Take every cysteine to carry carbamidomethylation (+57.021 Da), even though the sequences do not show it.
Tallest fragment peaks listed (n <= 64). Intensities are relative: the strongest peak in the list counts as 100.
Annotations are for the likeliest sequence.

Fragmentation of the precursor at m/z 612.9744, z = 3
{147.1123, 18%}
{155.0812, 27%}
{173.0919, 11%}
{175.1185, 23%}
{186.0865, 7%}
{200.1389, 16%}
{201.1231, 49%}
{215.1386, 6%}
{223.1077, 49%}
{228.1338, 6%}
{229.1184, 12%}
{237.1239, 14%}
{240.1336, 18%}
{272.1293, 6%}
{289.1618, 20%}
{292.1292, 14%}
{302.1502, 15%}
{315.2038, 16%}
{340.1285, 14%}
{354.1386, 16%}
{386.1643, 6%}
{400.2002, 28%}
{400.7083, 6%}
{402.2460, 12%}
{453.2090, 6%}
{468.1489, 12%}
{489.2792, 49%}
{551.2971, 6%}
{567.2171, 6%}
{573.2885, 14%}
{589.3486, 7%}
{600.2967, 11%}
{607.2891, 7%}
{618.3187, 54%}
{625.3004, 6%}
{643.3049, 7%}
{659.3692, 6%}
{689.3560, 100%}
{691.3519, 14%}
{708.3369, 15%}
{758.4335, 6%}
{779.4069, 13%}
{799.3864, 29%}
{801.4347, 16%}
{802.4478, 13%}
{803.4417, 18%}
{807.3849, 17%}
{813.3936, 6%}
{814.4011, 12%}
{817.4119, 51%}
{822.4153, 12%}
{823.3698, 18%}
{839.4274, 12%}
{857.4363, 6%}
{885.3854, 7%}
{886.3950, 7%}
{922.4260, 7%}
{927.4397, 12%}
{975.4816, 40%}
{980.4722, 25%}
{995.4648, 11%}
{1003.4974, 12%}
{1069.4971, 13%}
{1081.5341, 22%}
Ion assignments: 175.1185 y1, 240.1336 b3-H2O, 289.1618 y2, 386.1643 internal NAAE, 400.2002 y7-H2O²⁺, 402.2460 y3, 489.2792 y4, 618.3187 y5, 625.3004 b7-H2O, 643.3049 b7, 689.3560 y6, 817.4119 y7, 839.4274 b9-H2O, 857.4363 b9, 980.4722 y8, 1081.5341 y9
Best hit: GTVNAAELTYQAESINR
Confidence: near certain
Next best: none
Calculated mass: 1835.9014 Da
Intensity explained: 39%
Cleavages seen: 10 of 16
Protein: Transporter (B9G79_13605, A0A1Z3NAS7)
Protein positions: 164-180
Species: Bdellovibrio bacteriovorus
Neutral mass: 1835.901 Da

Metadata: Recorded for this sample: organism: Bdellovibrio bacteriovorus; material: cells; extract: whole cell extract; method: Q Exactive, HCD, 120 min gradient. The protein sample was treated with trypsin for digestion. Fragmentation used: HCD.